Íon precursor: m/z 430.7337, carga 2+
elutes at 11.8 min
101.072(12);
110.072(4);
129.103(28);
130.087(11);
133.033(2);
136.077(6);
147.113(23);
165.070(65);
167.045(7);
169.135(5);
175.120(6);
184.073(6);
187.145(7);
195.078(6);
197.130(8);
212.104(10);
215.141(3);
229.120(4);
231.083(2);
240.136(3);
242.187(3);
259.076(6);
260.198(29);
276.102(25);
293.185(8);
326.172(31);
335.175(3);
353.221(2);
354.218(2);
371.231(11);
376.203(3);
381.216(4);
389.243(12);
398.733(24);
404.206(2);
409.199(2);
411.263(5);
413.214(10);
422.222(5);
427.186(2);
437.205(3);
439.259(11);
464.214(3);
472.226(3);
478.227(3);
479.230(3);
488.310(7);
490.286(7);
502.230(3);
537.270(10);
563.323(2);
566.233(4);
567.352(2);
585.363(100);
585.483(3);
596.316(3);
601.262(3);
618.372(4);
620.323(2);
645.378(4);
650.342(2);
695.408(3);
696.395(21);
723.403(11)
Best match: M(+15.99)QPVEIK 99%
Chemical formula: C37H65N9O12S; Theoretical neutral mass: 859.4473 Da; Error: +6.4 ppm; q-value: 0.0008; From protein: Flavorubredoxin (SAMN02745219_01640, A0A1M6G5M6); Measured neutral mass: 859.453 Da
Fragment matches: 585.363 y5; 326.172 internal PVE; 260.198 y2; 129.103 y1-H2O; 276.102 b2; 398.733 parent-CH4SO++; 147.113 y1; 696.395 y6-NH3; 101.072 Q immonium; 389.243 y3; 439.259 internal PVEI; 371.231 y3-H2O; 130.087 y1-NH3; 537.270 b5-CH4SO; 212.104 b2-CH4SO; 197.130 internal PV; 293.185 y5++; 488.310 y4; 259.076 b2-NH3; 422.222 parent-NH3++; 169.135 internal PV-CO; 229.120 internal VE; 601.262 b5; 242.187 y2-H2O; 695.408 y6-H2O; 472.226 b4; 567.352 y5-H2O

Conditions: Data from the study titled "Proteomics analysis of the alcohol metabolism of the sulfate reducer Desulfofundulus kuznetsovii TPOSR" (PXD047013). Organism of origin: Desulfofundulus sp. TPOSR. The sample: strain: TPOSR (DSM 110707); genome: GCF_011393055.1; material: cells; treatment: lactate (20 mM) as electron donor; time: mid-exponential phase. Digestion protease: trypsin. Recorded with HCD fragmentation (instrument: Orbitrap Exploris 480).